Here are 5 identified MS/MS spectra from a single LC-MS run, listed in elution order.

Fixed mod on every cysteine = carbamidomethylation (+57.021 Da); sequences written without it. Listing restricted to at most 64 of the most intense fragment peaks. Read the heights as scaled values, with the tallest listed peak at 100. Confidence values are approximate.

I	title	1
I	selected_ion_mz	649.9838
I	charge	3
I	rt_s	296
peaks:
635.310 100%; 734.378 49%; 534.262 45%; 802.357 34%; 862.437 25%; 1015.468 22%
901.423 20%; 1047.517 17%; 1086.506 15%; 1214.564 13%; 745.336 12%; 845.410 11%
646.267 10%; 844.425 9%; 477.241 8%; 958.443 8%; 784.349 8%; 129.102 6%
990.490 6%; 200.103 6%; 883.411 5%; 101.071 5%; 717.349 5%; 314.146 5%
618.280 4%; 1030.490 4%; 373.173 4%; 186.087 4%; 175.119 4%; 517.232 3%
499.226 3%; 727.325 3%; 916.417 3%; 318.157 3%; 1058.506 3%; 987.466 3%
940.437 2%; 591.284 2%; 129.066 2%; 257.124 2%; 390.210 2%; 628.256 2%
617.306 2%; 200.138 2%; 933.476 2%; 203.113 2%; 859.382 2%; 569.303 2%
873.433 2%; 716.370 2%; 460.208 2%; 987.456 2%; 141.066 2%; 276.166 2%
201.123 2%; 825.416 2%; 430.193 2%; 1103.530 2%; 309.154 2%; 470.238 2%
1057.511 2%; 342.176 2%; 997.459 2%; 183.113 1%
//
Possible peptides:
1. KEDGSEVGVGGAQVTGSNTR	0.99
Assigned peaks: 175.119 y1 +R, 276.166 y2 +T, 390.210 y3 +N, 477.241 y4 +S, 534.262 y5 +G, 635.310 y6 +T, 318.157 y6^2+, 734.378 y7 +V, 862.437 y8 +Q, 933.476 y9 +A, 990.490 y10 +G, 1047.517 y11 +G, 373.173 b3 +KED, 430.193 b4 +G, 646.267 b6 +SE, 745.336 b7 +V, 802.357 b8 +G, 901.423 b9 +V, 958.443 b10 +G, 1015.468 b11 +G, 1086.506 b12 +A, 1214.564 b13 +Q, 617.306 y6-H2O, 618.280 y6-NH3, 309.154 y6-H2O^2+, 717.349 y7-NH3, 844.425 y8-H2O, 845.410 y8-NH3, 1030.490 y11-NH3, 628.256 b6-H2O, 727.325 b7-H2O, 784.349 b8-H2O, 883.411 b9-H2O, 940.437 b10-H2O, 997.459 b11-H2O, 873.433 a9, 1058.506 a12, 129.066 int(GA), 183.113 int(VT-H2O), 186.087 int(GGA), 200.103 int(AQ), 201.123 int(VT), 257.124 int(GAQ), 314.146 int(GGAQ), 101.071 imm. Q

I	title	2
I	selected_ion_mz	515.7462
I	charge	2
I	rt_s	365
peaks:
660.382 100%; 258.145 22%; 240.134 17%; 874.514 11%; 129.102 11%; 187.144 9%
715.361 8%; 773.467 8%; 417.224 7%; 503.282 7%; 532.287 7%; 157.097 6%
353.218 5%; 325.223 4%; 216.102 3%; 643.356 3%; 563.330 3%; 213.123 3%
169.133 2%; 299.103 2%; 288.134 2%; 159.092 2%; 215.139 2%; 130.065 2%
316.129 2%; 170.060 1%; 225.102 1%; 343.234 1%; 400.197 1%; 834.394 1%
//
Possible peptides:
1. WEPDPTGTK	0.90
Assigned peaks: 503.282 y5, 715.361 y7 +PD, 316.129 b2 +WE, 129.102 y1-H2O, 288.134 a2, 159.092 imm. W

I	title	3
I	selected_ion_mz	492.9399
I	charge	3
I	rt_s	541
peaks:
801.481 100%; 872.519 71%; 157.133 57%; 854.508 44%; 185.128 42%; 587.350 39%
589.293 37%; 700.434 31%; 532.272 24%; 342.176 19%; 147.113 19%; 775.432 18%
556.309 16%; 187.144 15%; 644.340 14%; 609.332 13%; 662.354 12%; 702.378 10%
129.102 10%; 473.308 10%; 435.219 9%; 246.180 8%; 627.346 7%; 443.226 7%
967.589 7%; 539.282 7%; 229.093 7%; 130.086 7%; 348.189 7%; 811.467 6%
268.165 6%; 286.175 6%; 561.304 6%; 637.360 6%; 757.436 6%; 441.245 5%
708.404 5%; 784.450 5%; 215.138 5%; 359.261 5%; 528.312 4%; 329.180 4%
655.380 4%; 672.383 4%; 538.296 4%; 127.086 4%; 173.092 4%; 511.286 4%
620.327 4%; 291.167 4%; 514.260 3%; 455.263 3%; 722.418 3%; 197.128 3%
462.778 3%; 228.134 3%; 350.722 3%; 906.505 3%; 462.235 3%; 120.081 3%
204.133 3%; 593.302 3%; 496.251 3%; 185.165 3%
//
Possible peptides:
1. LGVLGFLSTGDQAAK	0.90
Assigned peaks: 147.113 y1 +K, 532.272 y5, 589.293 y6 +G, 587.350 b6, 700.434 b7 +L, 129.102 y1-H2O, 130.086 y1-NH3, 514.260 y5-H2O, 348.189 int(FLS), 120.081 imm. F

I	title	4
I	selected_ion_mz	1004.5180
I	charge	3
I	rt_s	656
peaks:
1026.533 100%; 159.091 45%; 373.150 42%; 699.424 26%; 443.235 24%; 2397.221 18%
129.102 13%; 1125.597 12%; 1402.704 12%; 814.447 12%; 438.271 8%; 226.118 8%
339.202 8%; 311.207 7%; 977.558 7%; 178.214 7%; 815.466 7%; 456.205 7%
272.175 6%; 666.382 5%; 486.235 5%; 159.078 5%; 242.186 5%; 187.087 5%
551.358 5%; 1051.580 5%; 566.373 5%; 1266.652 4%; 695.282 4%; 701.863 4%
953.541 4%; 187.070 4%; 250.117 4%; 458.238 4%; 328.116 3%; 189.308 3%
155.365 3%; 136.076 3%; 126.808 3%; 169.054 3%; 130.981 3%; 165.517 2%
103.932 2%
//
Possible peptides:
1. GEWIKPGAIVIDCGINYVPDDKKPNGR	0.90
Assigned peaks: 443.235 y4, 699.424 y6 +KK, 814.447 y7 +D, 1026.533 y9 +PD, 1125.597 y10 +V, 1402.704 y12 +NY, 701.863 y12^2+, 187.070 b2 +GE, 373.150 b3 +W, 486.235 b4 +I, 1051.580 b10, 159.078 a2, 458.238 a4, 226.118 int(PGA), 242.186 int(IK), 328.116 int(PDD), 339.202 int(PGAI), 438.271 int(PGAIV), 456.205 int(PDDK), 136.076 imm. Y, 159.091 imm. W

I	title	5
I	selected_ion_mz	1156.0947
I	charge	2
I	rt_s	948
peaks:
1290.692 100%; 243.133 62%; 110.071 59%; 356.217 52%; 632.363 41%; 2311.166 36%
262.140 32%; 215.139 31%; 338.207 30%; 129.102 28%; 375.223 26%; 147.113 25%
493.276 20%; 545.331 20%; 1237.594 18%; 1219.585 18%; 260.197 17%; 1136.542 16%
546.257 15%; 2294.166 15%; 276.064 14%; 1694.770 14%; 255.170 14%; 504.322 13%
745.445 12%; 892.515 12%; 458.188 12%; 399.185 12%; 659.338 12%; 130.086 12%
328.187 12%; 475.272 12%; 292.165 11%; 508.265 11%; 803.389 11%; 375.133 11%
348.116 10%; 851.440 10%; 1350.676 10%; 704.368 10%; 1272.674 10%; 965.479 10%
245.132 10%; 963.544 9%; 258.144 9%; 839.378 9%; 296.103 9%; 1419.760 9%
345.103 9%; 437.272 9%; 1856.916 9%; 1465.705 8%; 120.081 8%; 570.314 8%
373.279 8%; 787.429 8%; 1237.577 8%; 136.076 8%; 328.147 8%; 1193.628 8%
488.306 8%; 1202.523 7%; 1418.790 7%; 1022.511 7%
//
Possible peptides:
1. ELLVDCYKPTEAFISGLLDK	0.99
Assigned peaks: 147.113 y1 +K, 262.140 y2 +D, 375.223 y3 +L, 488.306 y4 +L, 545.331 y5 +G, 632.363 y6 +S, 745.445 y7 +I, 892.515 y8 +F, 963.544 y9 +A, 1193.628 y11 +TE, 1290.692 y12 +P, 1418.790 y13 +K, 1856.916 y16 +DCY, 243.133 b2 +EL, 356.217 b3 +L, 570.314 b5 +VD, 1219.585 b10, 129.102 y1-H2O, 130.086 y1-NH3, 1272.674 y12-H2O, 338.207 b3-H2O, 437.272 b4-H2O, 215.139 a2, 258.144 int(ISG), 276.064 int(DC), 292.165 int(YK), 328.147 int(PTE), 328.187 int(LVD), 375.133 int(VDC), 399.185 int(PTEA), 546.257 int(PTEAF), 659.338 int(PTEAFI), 120.081 imm. F, 136.076 imm. Y

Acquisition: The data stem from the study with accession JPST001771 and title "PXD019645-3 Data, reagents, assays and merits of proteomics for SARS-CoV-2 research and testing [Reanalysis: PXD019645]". Experimental condition: material: cells. The enzyme used for digestion was trypsin. Source instrument: Orbitrap Fusion Lumos.